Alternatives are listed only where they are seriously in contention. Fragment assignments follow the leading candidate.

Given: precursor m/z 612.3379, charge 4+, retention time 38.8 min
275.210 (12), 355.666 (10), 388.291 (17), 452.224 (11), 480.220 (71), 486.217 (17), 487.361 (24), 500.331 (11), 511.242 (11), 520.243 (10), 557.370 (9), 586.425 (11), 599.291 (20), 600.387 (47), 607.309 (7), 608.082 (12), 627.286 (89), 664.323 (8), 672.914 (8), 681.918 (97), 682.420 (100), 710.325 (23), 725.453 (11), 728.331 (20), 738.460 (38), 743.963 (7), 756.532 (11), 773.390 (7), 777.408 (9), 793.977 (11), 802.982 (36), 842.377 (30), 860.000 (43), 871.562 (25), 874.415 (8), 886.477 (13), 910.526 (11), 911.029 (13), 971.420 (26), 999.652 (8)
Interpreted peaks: 682.420 -> y12 2+ M+1, 681.918 -> y12 2+, 627.286 -> b5, 480.220 -> b4, 600.387 -> y11 2+, 860.000 -> y15 2+, 738.460 -> y13 2+, 802.982 -> y14 2+, 842.377 -> b7, 971.420 -> b8, 871.562 -> y8, 487.361 -> y4, 710.325 -> b6-H2O, 728.331 -> b6, 599.291 -> a5, 388.291 -> y3, 486.217 -> b8 2+, 911.029 -> y16 2+ M+1, 275.210 -> y2, 608.082 -> precursor-NH3 4+, 452.224 -> a4, 586.425 -> y5, 793.977 -> y14-H2O 2+, 910.526 -> y16 2+, 500.331 -> y9 2+, 756.532 -> y7, 355.666 -> b6-H2O 2+, 999.652 -> y9, 672.914 -> y12-H2O 2+, 874.415 -> b15 2+
Best hit: HLDNFTNELYSIKDGIVVIKK
Confidence: high
Error: -1.7 ppm; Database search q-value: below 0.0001; Measured neutral mass: 2445.322 Da; Residues the ladder does not order: H1-N4, S11-I12

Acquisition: The biological material was derived from Flavobacterium sp. F52. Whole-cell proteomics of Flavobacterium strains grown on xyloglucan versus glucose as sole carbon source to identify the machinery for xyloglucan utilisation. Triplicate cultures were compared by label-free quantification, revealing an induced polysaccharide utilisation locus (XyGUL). Conditions of this sample: strain: DSM2064 (UW101); material: whole cells; medium: minimal A medium with xyloglucan. The proteins had been digested by trypsin. Spectra from Orbitrap Fusion.